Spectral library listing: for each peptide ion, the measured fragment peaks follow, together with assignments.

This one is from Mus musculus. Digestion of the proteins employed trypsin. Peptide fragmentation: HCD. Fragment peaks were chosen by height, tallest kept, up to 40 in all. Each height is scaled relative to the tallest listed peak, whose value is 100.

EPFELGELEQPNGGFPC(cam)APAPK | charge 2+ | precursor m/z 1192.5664
243.133 -> I=8 (internal-EL)
244.166 -> I=40 (y(2))
277.119 -> I=55 (internal-FE)
300.156 -> I=14 (internal-ELG)
326.244 -> I=8
328.165 -> I=14
329.127 -> I=11 (internal-PC(cam)A)
356.161 -> I=12 (b(3)-18)
374.171 -> I=20 (b(3))
390.203 -> I=14 (internal-FEL)
412.256 -> I=51 (y(4))
429.198 -> I=9 (internal-ELGE)
457.200 -> I=13
483.292 -> I=15 (y(5))
485.203 -> I=58 (b(4)-18)
487.257 -> I=10 (internal-PFEL)
497.215 -> I=16 (internal-PC(cam)APA)
503.213 -> I=10 (b(4))
552.282 -> I=11
580.277 -> I=9
598.288 -> I=32 (b(5)-18)
616.301 -> I=9 (b(5))
624.409 -> I=14
655.309 -> I=21 (b(6)-18)
673.322 -> I=10 (b(6))
740.377 -> I=98 (y(7))
755.413 -> I=9
784.345 -> I=17 (b(7)-18)
801.332 -> I=9
802.358 -> I=14 (b(7))
887.448 -> I=11 (y(8))
969.424 -> I=8
1001.490 -> I=14 (y(10))
1115.534 -> I=9 (y(11))
1195.565 -> I=10 (y(12)-17)
1212.585 -> I=100 (y(12))
1323.619 -> I=24 (y(13)-17)
1469.688 -> I=17 (y(14))
1582.770 -> I=13 (y(15))
1768.837 -> I=17 (y(17))
Match confidence: secure

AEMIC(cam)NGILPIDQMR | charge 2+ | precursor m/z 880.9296
129.102 -> I=20
136.076 -> I=16
147.113 -> I=18
159.077 -> I=14
169.134 -> I=27
175.119 -> I=20 (y(1))
183.150 -> I=11
185.092 -> I=12
197.129 -> I=22
201.087 -> I=27 (b(2))
217.134 -> I=16
219.113 -> I=14
221.129 -> I=100
249.124 -> I=75
272.173 -> I=15
284.161 -> I=24
309.156 -> I=13
320.161 -> I=28
327.167 -> I=23
332.131 -> I=16 (b(3))
426.236 -> I=12
434.219 -> I=18 (y(3))
518.296 -> I=21
633.320 -> I=13
759.384 -> I=50 (y(6))
780.391 -> I=17
872.471 -> I=31 (y(7))
927.458 -> I=29
928.462 -> I=45
959.517 -> I=14
1026.526 -> I=15
1027.532 -> I=20
1042.578 -> I=16 (y(9))
1138.464 -> I=22
1156.621 -> I=13 (y(10))
1275.693 -> I=11
1276.703 -> I=27
1316.644 -> I=19 (y(11))
1353.692 -> I=28
1363.727 -> I=16
Match confidence: secure